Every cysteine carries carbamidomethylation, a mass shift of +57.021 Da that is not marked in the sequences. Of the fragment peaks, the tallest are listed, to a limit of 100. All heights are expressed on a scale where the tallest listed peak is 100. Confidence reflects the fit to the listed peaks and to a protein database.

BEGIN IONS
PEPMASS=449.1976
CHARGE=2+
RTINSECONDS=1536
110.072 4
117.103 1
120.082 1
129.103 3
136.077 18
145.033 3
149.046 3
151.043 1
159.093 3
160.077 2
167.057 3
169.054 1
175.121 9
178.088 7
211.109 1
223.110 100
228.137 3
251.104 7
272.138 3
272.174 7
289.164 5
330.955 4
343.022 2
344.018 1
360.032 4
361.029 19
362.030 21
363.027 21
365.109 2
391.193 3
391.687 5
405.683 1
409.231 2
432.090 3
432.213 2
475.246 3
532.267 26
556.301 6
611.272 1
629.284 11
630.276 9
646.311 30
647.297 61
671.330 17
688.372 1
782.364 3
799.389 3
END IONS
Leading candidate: SYN[+0.9840]GWNR
Confidence in the match: secure, 99%
Close rivals: none found
Elemental formula: C39H52N12O13
Calculated monoisotopic mass: 896.3777 Da
Error: +3.3 ppm
Matched intensity: 53%
Precursor neutral mass: 896.381 Da
What each peak is:
223.110  a2
647.297  y5
532.267  y4
136.077  imm(Y)
175.121  y1
251.104  b2
289.164  y2
475.246  y3
272.138  y2-NH3
159.093  imm(W)
405.683  y6++

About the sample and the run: Sampled organism(s): Homo sapiens. The experiment used HCD for fragmentation.